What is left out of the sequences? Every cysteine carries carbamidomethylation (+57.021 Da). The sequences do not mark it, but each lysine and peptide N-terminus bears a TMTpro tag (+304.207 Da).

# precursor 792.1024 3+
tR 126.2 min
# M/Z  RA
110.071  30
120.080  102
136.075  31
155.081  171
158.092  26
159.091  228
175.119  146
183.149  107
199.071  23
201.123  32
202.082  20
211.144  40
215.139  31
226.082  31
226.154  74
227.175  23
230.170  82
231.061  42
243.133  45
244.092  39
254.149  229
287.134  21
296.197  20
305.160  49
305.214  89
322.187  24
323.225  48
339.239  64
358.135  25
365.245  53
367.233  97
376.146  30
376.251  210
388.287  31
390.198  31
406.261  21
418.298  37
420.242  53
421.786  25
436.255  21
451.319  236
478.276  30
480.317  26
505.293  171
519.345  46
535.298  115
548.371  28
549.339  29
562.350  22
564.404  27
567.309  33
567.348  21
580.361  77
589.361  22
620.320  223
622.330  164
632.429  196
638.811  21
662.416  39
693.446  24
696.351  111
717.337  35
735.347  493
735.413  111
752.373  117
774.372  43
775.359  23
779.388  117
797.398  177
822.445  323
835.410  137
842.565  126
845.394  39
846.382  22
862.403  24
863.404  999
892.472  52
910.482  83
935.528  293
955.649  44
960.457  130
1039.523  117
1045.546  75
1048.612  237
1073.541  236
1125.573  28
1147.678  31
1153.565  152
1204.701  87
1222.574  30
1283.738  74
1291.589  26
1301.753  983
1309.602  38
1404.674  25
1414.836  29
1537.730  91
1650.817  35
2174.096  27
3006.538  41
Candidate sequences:
1) AEDDQPLPGVLLSLSGGVFR, probability 99%
Modified residues: only the fixed ones | Molecular formula: C100[13C]7H173N25[15N]2O33 | Precursor error: -0.5 ppm | Intensity explained: 68% | Bond coverage: 18 of 19 | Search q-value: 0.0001 | Taxon: Mus musculus | Precursor neutral mass: 2373.285 Da | Order taken from the database: G17-V18
Labelled peaks:
Imm-F 120.080
internal PG 155.081
y1-NH3 158.092
y1 175.119
internal PL-CO 183.149
internal LS 201.123
internal SGG 202.082
internal PL 211.144
internal LL 227.175
internal DD 231.061
internal DQ 244.092
internal PGV 254.149
y2-NH3 305.160
whole tag 305.214
y2 322.187
internal LPGV 367.233
b1 376.251
internal QPLP 436.255
y4 478.276
internal PGVLL 480.317
b2 505.293
y5 535.298
internal PGVLLS 567.348
b3 620.320
y6 622.330
b4-H2O 717.337
b4 735.347
y7 735.413
y8 822.445
a5 835.410
b5-H2O 845.394
b5-NH3 846.382
b5 863.404
y9 935.528
b6 960.457
a7 1045.546
y10 1048.612
b7 1073.541
y11 1147.678
b8-NH3 1153.565
y12 1204.701
y13-H2O 1283.738
y13 1301.753
y14 1414.836

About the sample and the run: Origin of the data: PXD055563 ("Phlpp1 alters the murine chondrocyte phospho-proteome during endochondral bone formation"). Organism of origin: Mus musculus. Experimental condition: material: chondrocytes; extract: total protein (unenriched); fraction: 11. Proteins were proteolysed with trypsin. The mass spectrometer was Orbitrap Fusion Lumos.